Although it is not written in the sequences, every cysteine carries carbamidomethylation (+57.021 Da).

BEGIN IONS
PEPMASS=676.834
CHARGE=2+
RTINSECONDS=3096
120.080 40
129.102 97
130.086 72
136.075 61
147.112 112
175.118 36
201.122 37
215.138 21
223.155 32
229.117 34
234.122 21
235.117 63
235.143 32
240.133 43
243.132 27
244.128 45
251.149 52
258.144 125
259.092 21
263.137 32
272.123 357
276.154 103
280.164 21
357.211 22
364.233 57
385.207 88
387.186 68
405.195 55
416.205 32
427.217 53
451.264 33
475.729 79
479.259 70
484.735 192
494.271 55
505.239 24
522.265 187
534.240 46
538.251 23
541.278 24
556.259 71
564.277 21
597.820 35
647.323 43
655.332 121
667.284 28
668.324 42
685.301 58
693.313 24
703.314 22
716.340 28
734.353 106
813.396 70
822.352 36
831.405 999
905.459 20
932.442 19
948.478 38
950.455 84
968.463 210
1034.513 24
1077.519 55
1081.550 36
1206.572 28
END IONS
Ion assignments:
y1 +K: 147.112
y2 +E: 276.154
y3 +E: 405.195
y4 +E: 534.240
y5 +L: 647.323
y6 +S: 734.353
y7 +P: 831.405
y7^2: 416.205
y8 +H: 968.463
y8^2: 484.735
y9 +L: 1081.550
y9^2: 541.278
y10^2 +L: 597.820
b2 +(+43.01)-DL: 272.123
b3 +L: 385.207
b4 +H: 522.265
b8: 948.478
b9 +E: 1077.519
y1-H2O: 129.102
y1-NH3: 130.086
y2-H2O: 258.144
y3-H2O: 387.186
y6-H2O: 716.340
y7-H2O: 813.396
y8-H2O: 950.455
y8-H2O^2: 475.729
a2: 244.128
a3: 357.211
a4: 494.271
parent-NH3^2: 668.324
SL internal: 201.122
LE-CO internal: 215.138
LH-CO internal: 223.155
HP internal: 235.117
LE internal: 243.132
LH internal: 251.149
EE internal: 259.092
LLH internal: 364.233
PSLE internal: 427.217
PSLEE internal: 556.259
PSLEEE internal: 685.301
Suggested sequence: (+43.01)-DLLHPSLEEEK
Estimated confidence: 99%
Elemental formula: C58H93N15O22
Monoisotopic mass: 1351.6620 Da
Bond coverage: 10 of 10
Protein: Ribosomal protein eS27-like (RPS27L, Q71UM5)
Measured neutral mass: 1351.653 Da
Residues the ladder does not order: none

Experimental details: Species: Homo sapiens. Experimental condition: run type: fraction series; strain: HEK293; material: cells; dose: 1 mg peptide; fraction: 01. The digest was prepared with trypsin. Fragmentation technique: HCD.